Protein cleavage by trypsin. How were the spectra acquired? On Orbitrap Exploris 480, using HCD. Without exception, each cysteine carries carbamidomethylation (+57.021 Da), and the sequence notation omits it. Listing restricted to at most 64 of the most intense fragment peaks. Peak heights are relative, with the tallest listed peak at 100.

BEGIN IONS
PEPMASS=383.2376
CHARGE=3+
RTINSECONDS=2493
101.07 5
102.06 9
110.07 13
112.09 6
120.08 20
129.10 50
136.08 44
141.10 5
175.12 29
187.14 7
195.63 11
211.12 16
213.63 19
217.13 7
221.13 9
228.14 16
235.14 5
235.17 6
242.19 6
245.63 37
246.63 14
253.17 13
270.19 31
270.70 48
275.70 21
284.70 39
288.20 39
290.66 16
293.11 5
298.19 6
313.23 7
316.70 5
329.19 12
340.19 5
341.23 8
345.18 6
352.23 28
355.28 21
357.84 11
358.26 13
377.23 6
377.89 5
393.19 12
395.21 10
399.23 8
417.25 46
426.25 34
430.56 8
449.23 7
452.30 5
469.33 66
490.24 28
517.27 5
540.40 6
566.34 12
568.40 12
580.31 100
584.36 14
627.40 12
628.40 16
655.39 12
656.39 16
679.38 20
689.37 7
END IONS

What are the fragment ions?
y1 175.12, y2 288.20, y3 417.25, y4 580.31, y4++ 290.66, y5 679.38, y5++ 340.19, b2 228.14, b3 341.23, b4 469.33, b4++ 235.17, b5 568.40, b5++ 284.70, y2-H2O 270.19, y3-H2O 399.23, b2-NH3 211.12, b4-NH3 452.30, b5-H2O++ 275.70, a3 313.23, a5 540.40, p-H2O+++ 377.23, IK internal 242.19, YE internal 293.11, immonium E 102.06, immonium R-NH3 112.09, immonium Y 136.08

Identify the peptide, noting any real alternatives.
ARIKVYELR (0.99)